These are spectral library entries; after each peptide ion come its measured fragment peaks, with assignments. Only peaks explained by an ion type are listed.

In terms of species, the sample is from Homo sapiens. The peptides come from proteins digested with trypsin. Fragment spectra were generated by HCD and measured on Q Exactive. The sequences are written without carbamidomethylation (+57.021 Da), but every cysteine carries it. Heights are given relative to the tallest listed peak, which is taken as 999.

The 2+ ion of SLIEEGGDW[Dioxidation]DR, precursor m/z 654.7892
173.129 899 a2+
175.119 999 y1+
201.124 928 b2+
215.138 155 internal-IE-CO
243.134 213 internal-IE
290.146 444 y2+
508.214 208 y3+
737.285 520 y6+
866.325 374 y7+
995.361 598 y8+
1108.454 138 y9+
Est. probability: 90%

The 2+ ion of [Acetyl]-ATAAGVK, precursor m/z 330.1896
129.103 711 y1-H2O+
130.087 474 y1-NH3+
143.082 91 internal-AA
145.097 158 internal-TA-CO
147.113 788 y1+
155.082 97 internal-TA-H2O
173.092 128 internal-TA
187.108 516 a2+
197.093 316 b2-H2O+
200.103 363 internal-AAG
215.103 229 b2+
244.129 78 internal-TAA
246.182 250 y2+
268.130 101 b3-H2O+
299.172 138 internal-AAGV
301.152 168 internal-TAAG
303.203 362 y3+
374.240 608 y4+
445.277 999 y5+
546.325 609 y6+
Est. probability: 85%

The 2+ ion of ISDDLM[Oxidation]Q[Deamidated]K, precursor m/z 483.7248
129.103 999 y1-H2O+
130.087 292 y1-NH3+
147.113 454 y1+
173.129 442 a2+
201.124 198 b2+
258.145 195 y2-H2O+
276.156 173 y2+
318.093 171 internal-SDD
359.193 77 y3-CH4SO+
423.189 89 y3+
431.179 82 b4+
472.277 277 y4-CH4SO+
536.273 102 y4+
587.304 109 y5-CH4SO+
651.305 197 y5+
702.334 307 y6-CH4SO+
766.331 231 y6+
789.364 920 y7-CH4SO+
853.365 703 y7+
Est. probability: 99%